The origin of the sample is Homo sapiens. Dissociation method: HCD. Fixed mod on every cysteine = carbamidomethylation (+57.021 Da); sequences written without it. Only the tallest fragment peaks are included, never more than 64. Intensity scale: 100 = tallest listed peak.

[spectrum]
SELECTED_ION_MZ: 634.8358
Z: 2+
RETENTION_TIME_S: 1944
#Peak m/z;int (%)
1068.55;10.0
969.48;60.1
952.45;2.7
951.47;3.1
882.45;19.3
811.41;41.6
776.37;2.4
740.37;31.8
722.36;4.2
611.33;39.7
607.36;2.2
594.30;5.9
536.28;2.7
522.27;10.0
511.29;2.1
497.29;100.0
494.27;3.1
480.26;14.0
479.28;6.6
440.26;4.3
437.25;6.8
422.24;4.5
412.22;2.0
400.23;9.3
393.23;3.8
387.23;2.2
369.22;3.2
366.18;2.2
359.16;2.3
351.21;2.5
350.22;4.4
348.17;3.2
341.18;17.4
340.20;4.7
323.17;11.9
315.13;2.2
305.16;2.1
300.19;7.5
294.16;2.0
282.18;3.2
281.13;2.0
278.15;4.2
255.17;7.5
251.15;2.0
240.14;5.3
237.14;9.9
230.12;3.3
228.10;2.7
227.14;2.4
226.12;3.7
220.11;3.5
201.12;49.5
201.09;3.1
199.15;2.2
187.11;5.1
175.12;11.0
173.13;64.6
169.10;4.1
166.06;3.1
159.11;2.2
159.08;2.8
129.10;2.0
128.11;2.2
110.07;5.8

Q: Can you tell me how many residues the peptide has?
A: Residues: 12.

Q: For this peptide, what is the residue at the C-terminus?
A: It is arginine (R).

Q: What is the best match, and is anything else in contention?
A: SLVSAAENPPQR
Posterior probability: 99%
Other candidates: none in contention

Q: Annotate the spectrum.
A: 175.12 [y(1) +R]; 400.23 [y(3) +PQ]; 497.29 [y(4) +P]; 611.33 [y(5) +N]; 740.37 [y(6) +E]; 811.41 [y(7) +A]; 882.45 [y(8) +A]; 969.48 [y(9) +S]; 1068.55 [y(10) +V]; 201.12 [b(2) +SL]; 300.19 [b(3) +V]; 387.23 [b(4) +S]; 479.28 [y(4)-H2O]; 480.26 [y(4)-NH3]; 594.30 [y(5)-NH3]; 722.36 [y(6)-H2O]; 951.47 [y(9)-H2O]; 952.45 [y(9)-NH3]; 282.18 [b(3)-H2O]; 369.22 [b(4)-H2O]; 440.26 [b(5)-H2O]; 511.29 [b(6)-H2O]; 173.13 [a(2)]; 159.08 [int SA]; 159.11 [int VS-CO]; 169.10 [int VS-H2O]; 187.11 [int VS]; 201.09 [int AE]; 226.12 [int PQ]; 230.12 [int SAA]; 315.13 [int AEN]; 323.17 [int PPQ]; 359.16 [int SAAE]

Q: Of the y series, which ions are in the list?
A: y1, y3, y4, y5, y6, y7, y8, y9 and y10.

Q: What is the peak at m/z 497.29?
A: m/z 497.29, ion y(4), the last 4 residues (PPQR), charge 1+.

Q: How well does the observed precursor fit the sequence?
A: From the calculated m/z, 634.8333, an error of +3.9 ppm follows.

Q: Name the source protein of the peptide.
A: Kelch repeat and BTB domain-containing protein 6 (KBTBD6, Q86V97), residues 326 to 337; number of other genes with the same peptide: 1.